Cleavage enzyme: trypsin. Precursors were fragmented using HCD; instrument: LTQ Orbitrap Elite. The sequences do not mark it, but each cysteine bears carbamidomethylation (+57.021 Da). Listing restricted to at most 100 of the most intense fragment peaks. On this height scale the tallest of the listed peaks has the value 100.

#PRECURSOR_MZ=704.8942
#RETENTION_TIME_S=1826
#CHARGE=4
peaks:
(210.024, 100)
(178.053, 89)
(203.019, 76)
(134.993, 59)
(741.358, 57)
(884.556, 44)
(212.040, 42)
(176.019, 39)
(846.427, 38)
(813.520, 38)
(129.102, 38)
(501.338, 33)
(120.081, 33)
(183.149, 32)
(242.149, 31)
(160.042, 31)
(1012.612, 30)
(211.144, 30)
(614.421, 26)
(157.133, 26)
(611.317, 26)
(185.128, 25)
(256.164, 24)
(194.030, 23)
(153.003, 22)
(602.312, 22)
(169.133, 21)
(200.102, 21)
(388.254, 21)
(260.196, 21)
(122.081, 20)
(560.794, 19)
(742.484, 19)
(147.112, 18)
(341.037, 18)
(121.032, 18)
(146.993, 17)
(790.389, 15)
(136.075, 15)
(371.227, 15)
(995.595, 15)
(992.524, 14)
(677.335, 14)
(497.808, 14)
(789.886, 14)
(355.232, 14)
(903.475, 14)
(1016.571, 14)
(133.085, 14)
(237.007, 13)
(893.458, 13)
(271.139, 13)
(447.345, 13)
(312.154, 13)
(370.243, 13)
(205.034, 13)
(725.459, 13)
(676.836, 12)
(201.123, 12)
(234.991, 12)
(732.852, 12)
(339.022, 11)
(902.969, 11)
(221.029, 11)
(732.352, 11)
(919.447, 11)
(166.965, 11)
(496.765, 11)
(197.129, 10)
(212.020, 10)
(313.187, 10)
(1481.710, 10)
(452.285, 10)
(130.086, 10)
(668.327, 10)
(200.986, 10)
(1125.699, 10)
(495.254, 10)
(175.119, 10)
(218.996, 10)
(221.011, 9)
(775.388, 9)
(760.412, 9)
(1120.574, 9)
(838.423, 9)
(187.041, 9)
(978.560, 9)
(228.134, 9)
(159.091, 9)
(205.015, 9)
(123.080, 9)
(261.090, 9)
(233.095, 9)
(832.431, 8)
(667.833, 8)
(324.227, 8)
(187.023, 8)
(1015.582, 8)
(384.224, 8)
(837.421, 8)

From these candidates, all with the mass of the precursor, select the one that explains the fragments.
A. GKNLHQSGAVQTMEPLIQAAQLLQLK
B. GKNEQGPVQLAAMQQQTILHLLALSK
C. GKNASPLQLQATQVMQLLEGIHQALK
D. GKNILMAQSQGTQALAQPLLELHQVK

(A)
Compare the matched b and y ions: 23 for A, 2 for B, 2 for C and 1 for D.

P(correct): 99%
Identified fragments: y1-H2O (129.102) | y1-NH3 (130.086) | y1 (147.112) | internal GAV (228.134) | y2 (260.196) | internal QAA (271.139) | internal IQA (313.187) | internal PLI (324.227) | internal LIQ (355.232) | y3-H2O (370.243) | y3-NH3 (371.227) | internal IQAA (384.224) | y3 (388.254) | internal PLIQ (452.285) | b10^2 (496.765) | y4 (501.338) | b11^2 (560.794) | b17^3 (602.312) | b12^2 (611.317) | y5 (614.421) | b13-H2O^2 (667.833) | b13-NH3^2 (668.327) | b13^2 (676.836) | b13^2 iso1 (677.335) | y6-NH3 (725.459) | b14-H2O^2 (732.352) | b14-NH3^2 (732.852) | b14^2 (741.358) | y6 (742.484) | b15^2 (789.886) | b15^2 iso1 (790.389) | y7 (813.520) | b16-H2O^2 (837.421) | b16^2 (846.427) | y8 (884.556) | b9 (893.458) | b17^2 (902.969) | b17^2 iso1 (903.475) | b10 (992.524) | y9 (1012.612) | b11 (1120.574) | y10 (1125.699) | b14 (1481.710)